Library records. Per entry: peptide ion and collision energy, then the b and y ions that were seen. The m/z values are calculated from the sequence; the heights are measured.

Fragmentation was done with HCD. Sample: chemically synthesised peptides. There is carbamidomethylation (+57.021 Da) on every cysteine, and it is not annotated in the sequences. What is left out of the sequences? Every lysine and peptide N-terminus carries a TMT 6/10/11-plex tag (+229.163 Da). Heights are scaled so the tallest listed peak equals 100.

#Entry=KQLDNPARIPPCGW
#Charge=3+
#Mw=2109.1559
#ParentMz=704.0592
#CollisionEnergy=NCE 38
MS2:
205.0972;19.0 y1
262.1186;14.0 y2
294.2177;17.0 b1^2
358.2470;23.0 b2^2
414.7890;12.0 b3^2
422.1493;5.0 y3
472.3025;100.0 b4^2
519.2020;13.0 y4
529.3240;46.0 b5^2
577.8503;7.0 b6^2
587.4281;10.0 b1
613.3689;16.0 b7^2
616.2548;71.0 y5
691.4194;23.0 b8^2
715.4867;3.0 b2
747.9615;3.0 b9^2
925.0295;3.0 b12^2
943.5977;11.0 b4
953.5403;2.0 b13^2
956.4771;4.0 y8
1053.5299;18.0 y9
1057.6406;5.0 b5
1167.5728;23.0 y10
1282.5997;5.0 y11
1395.6838;3.0 y12
1523.7423;2.0 y13

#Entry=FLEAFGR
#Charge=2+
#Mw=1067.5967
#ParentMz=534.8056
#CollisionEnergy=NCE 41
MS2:
175.1190;58.0 y1
232.1404;11.0 y2
377.2386;51.0 b1
379.2088;9.0 y3
450.2459;55.0 y4
490.3227;36.0 b2
579.2885;15.0 y5
619.3653;100.0 b3
690.4024;67.0 b4
692.3726;25.0 y6
837.4708;10.0 b5

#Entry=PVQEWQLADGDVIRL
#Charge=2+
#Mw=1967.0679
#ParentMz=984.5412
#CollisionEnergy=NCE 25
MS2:
288.2030;5.0 y2
401.2871;3.0 y3
426.2914;18.0 b2
500.3555;47.0 y4
554.3500;11.0 b3
615.3824;2.0 y5
672.4039;100.0 y6
683.3926;21.0 b4
787.4308;5.0 y7
858.4680;7.0 y8
869.4719;9.0 b5
918.9939;23.0 b14^2
971.5520;7.0 y9
997.5305;13.0 b6
1099.6106;5.0 y10
1110.6145;10.0 b7
1181.6516;7.0 b8
1285.6899;11.0 y11
1296.6786;49.0 b9
1414.7325;5.0 y12
1468.7269;14.0 b11
1542.7911;4.0 y13

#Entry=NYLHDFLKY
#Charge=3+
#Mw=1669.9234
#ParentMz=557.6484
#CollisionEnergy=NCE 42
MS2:
344.2131;39.0 b1
379.2133;14.0 b4^2
436.7268;46.0 b5^2
507.2765;100.0 b2
510.2610;3.0 b6^2
539.3391;35.0 y2
620.3605;93.0 b3
652.4232;19.0 y3
757.4194;3.0 b4
799.4915;17.0 y4
872.4464;7.0 b5
914.5185;14.0 y5
1019.5148;1.0 b6
1051.5774;2.0 y6

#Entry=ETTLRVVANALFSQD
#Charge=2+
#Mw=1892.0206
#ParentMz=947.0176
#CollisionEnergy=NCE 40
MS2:
134.0448;13.0 y1
262.1034;13.0 y2
349.1354;11.0 y3
359.2128;29.0 b1
460.2605;10.0 b2
514.8187;8.0 b7^2
550.3373;10.0 b8^2
561.3082;19.0 b3
607.3588;100.0 b9^2
642.8773;84.0 b10^2
674.3922;14.0 b4
699.4193;59.0 b11^2
772.9536;15.0 b12^2
816.4695;8.0 b13^2
830.4933;10.0 b5
1028.6301;7.0 b7
1099.6672;7.0 b8
1213.7102;19.0 b9
1284.7473;23.0 b10
1534.8224;7.0 y14

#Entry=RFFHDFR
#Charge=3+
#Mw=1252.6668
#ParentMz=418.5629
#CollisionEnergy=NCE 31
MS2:
175.1190;15.0 y1
193.6393;6.0 b1^2
267.1735;2.0 b2^2
287.6403;9.0 y4^2
322.1874;96.0 y2
340.7077;3.0 b3^2
386.2713;2.0 b1
437.2143;13.0 y3
466.7506;100.0 b5^2
540.2849;4.0 b6^2
574.2732;9.0 y4
680.4081;3.0 b3
721.3416;3.0 y5
868.4100;2.0 y6

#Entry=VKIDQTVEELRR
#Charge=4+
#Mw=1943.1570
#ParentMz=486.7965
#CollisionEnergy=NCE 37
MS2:
175.1190;100.0 y1
222.6557;57.0 y3^2
287.1770;80.0 y4^2
329.2386;8.0 b1
331.2201;7.0 y2
343.7519;17.0 b2^2
351.6983;5.0 y5^2
400.2939;18.0 b3^2
457.8074;95.0 b4^2
515.7856;31.0 y8^2
521.8367;53.0 b5^2
539.3158;9.0 y11^3
572.3605;68.0 b6^2
590.6890;26.0 b11^3
621.8947;12.0 b7^2
629.8411;6.0 y10^2
686.4160;21.0 b8^2
702.3893;17.0 y5
750.9373;16.0 b9^2
807.4794;6.0 b10^2

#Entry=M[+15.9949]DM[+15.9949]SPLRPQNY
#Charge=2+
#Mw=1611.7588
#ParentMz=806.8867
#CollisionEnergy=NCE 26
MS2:
296.1241;10.0 y2
377.2056;29.0 b1
492.2325;91.0 b2
521.2354;92.0 y4
546.7726;41.0 b7^2
639.2679;9.0 b3
659.3282;14.0 b9^2
677.3365;19.0 y5
716.3497;49.0 b10^2
726.3000;29.0 b4
887.4734;100.0 y7
936.4368;11.0 b6
974.5054;47.0 y8
1092.5380;22.0 b7
1121.5408;93.0 y9
1236.5677;32.0 y10

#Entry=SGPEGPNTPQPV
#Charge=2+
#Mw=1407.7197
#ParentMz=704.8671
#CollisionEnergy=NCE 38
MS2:
215.1390;100.0 y2
317.2022;4.0 b1
374.2237;7.0 b2
440.2504;4.0 y4
471.2765;2.0 b3
600.3190;29.0 b4
657.3405;30.0 b5
754.3933;2.0 b6
868.4362;26.0 b7
969.4839;23.0 b8
1066.5366;3.0 b9
1194.5952;13.0 b10